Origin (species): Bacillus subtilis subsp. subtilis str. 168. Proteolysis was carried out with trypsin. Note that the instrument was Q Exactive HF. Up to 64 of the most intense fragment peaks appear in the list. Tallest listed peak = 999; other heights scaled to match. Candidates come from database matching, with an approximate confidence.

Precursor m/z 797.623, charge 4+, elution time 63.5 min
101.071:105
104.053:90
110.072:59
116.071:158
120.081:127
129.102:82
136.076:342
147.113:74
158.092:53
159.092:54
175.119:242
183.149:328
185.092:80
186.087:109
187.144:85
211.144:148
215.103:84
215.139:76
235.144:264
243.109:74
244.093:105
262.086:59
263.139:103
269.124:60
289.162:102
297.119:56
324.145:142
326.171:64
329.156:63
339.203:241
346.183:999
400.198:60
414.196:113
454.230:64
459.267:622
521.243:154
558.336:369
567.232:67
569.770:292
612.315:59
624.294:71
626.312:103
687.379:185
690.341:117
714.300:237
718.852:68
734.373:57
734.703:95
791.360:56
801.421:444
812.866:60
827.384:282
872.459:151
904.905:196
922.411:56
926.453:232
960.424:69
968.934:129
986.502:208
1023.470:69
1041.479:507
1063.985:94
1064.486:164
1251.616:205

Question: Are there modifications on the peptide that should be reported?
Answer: Yes. Mods: oxidation on M20.

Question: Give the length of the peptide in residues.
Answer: 29 residues long.

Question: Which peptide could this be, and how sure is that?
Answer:
1. WHDQFIVDPIQGGAGTSMNM[Oxidation]NANEVIGNR, probability 85%
2. WHDQFIVDPIQGGAGTSM[Oxidation]NMNANEVIGNR, probability 10%
Localization is not certain.

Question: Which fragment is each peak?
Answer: y1 (175.119), y2 (289.162), y3 (346.183), y4 (459.267), y5 (558.336), y6 (687.379), y7 (801.421), y8 (872.459), y9 (986.502), y11 2+ (624.294), y18 2+ (904.905), y19 2+ (968.934), b2 (324.145), b4 (567.232), b5 (714.300), b6 (827.384), b6 2+ (414.196), b7 (926.453), b8 (1041.479), b8 2+ (521.243), b9 2+ (569.770), b10 (1251.616), b10 2+ (626.312), b11 2+ (690.341), b12 2+ (718.852), y1-NH3 (158.092), y3-NH3 (329.156), y19-NH3 2+ (960.424), b8-H2O (1023.470), int PI-CO (183.149), int QG (186.087), int PI (211.144), int VD (215.103), int QGG (243.109), int DQ (244.093), int NM[Oxidation] (262.086), int DPI (326.171), int PIQ (339.203), int DPIQ (454.230), Imm-Q (101.071), Imm-M (104.053), Imm-H (110.072), Imm-F (120.081), Imm-W (159.092)

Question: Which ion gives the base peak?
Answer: m/z 346.183 is due to y3, that is, the last 3 residues (GNR), charge 1+.

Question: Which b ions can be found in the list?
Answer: b2, b4, b5, b6, b7, b8, b9, b10, b11 and b12.

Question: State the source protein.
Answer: Aspartate ammonia-lyase (ansB, P26899), residues 89 to 117.